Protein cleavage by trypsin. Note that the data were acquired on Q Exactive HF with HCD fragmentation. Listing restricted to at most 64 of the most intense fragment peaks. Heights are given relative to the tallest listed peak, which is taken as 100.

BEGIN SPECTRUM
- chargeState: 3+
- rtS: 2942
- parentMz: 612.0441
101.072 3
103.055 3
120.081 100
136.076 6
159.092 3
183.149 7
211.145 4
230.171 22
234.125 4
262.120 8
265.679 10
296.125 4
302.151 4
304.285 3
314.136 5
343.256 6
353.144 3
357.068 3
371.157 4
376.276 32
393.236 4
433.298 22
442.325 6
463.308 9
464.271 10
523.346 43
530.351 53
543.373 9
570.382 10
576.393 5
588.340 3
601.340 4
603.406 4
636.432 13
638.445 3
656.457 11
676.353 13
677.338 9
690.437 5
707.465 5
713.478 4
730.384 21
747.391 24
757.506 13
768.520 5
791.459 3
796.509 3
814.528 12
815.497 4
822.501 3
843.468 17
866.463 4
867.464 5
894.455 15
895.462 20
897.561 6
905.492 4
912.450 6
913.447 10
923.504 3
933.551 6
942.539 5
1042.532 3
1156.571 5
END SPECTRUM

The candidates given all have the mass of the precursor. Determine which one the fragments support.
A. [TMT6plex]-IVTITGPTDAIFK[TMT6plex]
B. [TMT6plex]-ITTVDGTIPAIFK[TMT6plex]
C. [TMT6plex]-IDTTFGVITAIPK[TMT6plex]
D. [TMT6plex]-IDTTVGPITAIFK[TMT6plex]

(A)
Count the b and y ions that match: 11 for A, 5 for B, 2 for C and 5 for D.

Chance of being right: 99%
Peak labels: imm(F) = 120.081 | y2 = 523.346 | y1 = 376.276 | tag ion = 230.171 | y3 = 636.432 | b5 = 757.506 | b6 = 814.528 | b4 = 656.457 | b3 = 543.373 | b1 = 343.256 | b2 = 442.325 | y4-NH3 = 690.437 | y4 = 707.465 | internal PTD = 314.136 | internal PTD-H2O = 296.125 | internal GPTD = 371.157 | b4-H2O = 638.445 | b6-H2O = 796.509 | y5 = 822.501